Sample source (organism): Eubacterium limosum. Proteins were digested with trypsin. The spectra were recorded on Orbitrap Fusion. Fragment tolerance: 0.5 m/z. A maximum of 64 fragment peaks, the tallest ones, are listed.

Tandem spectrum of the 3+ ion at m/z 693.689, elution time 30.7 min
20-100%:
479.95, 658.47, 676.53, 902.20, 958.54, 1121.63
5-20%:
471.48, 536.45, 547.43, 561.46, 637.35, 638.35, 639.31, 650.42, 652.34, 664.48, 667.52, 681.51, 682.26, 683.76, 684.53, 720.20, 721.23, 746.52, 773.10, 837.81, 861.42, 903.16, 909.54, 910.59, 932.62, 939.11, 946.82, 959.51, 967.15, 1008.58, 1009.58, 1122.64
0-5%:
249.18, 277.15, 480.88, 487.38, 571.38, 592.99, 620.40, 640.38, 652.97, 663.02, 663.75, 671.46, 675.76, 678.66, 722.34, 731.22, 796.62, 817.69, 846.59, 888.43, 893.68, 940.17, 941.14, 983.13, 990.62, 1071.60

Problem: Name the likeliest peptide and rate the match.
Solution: YLEEDKVMLPDQMVQIK
Assignment confidence: almost certain, 99%

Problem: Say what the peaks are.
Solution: a2 (249.18) | b2 (277.15) | y8++ (479.95) | y4 (487.38) | y9++ (536.45) | b9++ (561.46) | b5 (650.42) | b11-H2O++ (658.47) | b11++ (667.52) | y6 (746.52) | y13++ (773.10) | y14++ or b14-H2O++ (837.81) | b14++ (846.59) | y7 (861.42) | y15++ (902.20) | y8 or y16++ (958.54) | b16++ (967.15) | b8 (1008.58) | b8 iso1 (1009.58) | y9 (1071.60) | b9 (1121.63) | b9 iso1 (1122.64)

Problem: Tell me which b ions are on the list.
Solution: b2, b5, b8, b9, b11, b14 and b16.

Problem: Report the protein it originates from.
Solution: Pyruvate dehydrogenase (B2M23_13200, A0AAC9W4S4), residues 272 to 288.